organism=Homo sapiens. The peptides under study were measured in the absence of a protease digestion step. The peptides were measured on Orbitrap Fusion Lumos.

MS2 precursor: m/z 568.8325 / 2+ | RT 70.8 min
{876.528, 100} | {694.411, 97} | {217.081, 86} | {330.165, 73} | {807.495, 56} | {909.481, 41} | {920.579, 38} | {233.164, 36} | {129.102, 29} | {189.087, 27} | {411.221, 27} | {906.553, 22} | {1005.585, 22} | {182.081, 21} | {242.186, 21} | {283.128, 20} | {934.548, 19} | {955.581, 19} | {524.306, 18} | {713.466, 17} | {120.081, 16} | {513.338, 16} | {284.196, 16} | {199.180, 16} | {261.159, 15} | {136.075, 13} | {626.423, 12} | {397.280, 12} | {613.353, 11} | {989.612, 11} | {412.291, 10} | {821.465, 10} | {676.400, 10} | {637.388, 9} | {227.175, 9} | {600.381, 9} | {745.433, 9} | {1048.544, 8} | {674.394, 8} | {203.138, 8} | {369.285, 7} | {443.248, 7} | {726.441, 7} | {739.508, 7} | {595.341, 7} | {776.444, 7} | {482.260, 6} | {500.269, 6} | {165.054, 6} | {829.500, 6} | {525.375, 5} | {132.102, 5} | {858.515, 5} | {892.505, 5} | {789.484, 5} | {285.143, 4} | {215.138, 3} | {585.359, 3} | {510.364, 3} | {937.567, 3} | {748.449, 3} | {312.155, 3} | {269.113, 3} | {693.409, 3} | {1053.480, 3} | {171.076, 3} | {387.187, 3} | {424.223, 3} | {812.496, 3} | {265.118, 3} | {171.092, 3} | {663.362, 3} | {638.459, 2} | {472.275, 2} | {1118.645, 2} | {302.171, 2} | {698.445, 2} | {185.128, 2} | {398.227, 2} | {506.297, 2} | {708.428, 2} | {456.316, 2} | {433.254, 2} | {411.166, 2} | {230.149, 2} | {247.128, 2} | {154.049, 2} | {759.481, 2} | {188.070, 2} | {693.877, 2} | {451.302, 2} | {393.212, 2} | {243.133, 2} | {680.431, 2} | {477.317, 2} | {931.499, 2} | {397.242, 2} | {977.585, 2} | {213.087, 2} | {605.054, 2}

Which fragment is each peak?
136.075: imm Y, 182.081: y1, 189.087: a2, 199.180: internal-LL-CO, 215.138: internal-EL-CO, 217.081: b2, 227.175: internal-LL, 230.149: internal-KT, 242.186: internal-LK, 243.133: internal-EL, 265.118: y2-H2O, 283.128: y2, 284.196: internal-LLG, 302.171: a3, 312.155: b3-H2O, 330.165: b3, 393.212: y3-H2O, 397.280: internal-LLGL, 411.221: y3, 412.291: internal-GLLK, 443.248: b4, 456.316: internal-LLKT, 472.275: a5, 482.260: b5-H2O, 500.269: b5, 506.297: y4-H2O, 524.306: y4, 585.359: a6, 595.341: b6-H2O, 613.353: b6, 637.388: y5, 676.400: y6-H2O, 694.411: y6, 698.445: a7, 708.428: b7-H2O, 726.441: b7, 789.484: y7-H2O, 807.495: y7, 920.579: y8, 937.567: b9-H2O, 955.581: b9

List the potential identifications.
1) SELLGLLKTY: confident
Another precursor seems to contribute: FLYIRQLAI, charge 2, m/z 568.85; its peaks: 132.102: y1, 203.138: y2, 261.159: b2, 424.223: b3, 600.381: y5, 693.409: b5, 713.466: y6, 821.465: b6, 876.528: y7, 934.548: b7, 989.612: y8, 1005.585: b8